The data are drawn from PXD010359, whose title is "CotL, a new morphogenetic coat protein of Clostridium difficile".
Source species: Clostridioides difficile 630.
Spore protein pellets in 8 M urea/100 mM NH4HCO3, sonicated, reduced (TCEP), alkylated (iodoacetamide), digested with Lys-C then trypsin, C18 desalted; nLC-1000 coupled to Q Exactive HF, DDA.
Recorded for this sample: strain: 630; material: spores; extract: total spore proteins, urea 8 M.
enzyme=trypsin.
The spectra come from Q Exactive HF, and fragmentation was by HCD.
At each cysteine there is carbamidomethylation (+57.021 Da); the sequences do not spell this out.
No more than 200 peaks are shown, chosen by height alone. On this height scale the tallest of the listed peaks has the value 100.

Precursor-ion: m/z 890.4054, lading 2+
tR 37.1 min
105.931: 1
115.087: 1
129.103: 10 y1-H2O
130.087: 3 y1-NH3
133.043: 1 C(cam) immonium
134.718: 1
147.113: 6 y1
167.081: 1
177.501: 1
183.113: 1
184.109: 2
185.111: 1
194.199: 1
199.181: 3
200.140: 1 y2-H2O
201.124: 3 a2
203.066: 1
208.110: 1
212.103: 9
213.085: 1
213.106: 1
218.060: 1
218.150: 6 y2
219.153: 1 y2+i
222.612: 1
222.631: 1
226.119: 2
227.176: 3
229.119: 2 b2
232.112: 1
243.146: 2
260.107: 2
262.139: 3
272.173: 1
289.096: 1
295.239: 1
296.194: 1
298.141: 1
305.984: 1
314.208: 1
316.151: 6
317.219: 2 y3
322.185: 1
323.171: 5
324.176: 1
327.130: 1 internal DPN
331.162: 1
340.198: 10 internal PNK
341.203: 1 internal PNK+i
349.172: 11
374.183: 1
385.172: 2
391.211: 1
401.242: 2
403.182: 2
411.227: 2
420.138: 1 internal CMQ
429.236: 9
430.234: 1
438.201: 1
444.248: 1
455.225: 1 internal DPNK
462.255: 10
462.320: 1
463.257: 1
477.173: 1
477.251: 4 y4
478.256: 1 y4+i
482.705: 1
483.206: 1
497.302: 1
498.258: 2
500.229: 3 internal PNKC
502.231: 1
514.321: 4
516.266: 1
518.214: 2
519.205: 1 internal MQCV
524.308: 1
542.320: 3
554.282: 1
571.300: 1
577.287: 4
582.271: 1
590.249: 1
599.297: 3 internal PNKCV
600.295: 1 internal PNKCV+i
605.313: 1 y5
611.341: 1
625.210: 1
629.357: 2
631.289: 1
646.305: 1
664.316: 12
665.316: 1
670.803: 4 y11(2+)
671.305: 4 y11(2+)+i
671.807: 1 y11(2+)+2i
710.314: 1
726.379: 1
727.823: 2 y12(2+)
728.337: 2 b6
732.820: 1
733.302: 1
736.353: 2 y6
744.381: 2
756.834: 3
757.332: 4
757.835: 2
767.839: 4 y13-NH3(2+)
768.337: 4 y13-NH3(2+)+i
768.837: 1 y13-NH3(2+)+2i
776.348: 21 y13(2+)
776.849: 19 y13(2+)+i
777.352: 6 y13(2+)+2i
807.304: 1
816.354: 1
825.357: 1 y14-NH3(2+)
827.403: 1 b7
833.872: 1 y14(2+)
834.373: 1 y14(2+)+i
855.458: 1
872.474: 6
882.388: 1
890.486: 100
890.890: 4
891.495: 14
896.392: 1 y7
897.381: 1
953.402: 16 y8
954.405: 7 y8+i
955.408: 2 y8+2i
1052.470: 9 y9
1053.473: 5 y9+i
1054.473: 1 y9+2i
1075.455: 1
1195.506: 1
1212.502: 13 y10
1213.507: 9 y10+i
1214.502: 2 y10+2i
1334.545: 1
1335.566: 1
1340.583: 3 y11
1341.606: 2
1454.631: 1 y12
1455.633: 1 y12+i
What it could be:
  IDPNKCVGCMQCVAK (0.99)
Modifications: only the fixed ones
Calculated mass: 1778.7936 Da
Error: +1.5 ppm
Cleavages seen: 14 of 14
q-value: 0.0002
Source protein: Ion-translocating oxidoreductase complex subunit B (rnfB, Q18B01)
Residues: 240-254
Taxon: Clostridioides difficile
Measured neutral mass: 1778.796 Da
Stretches of unproven order: none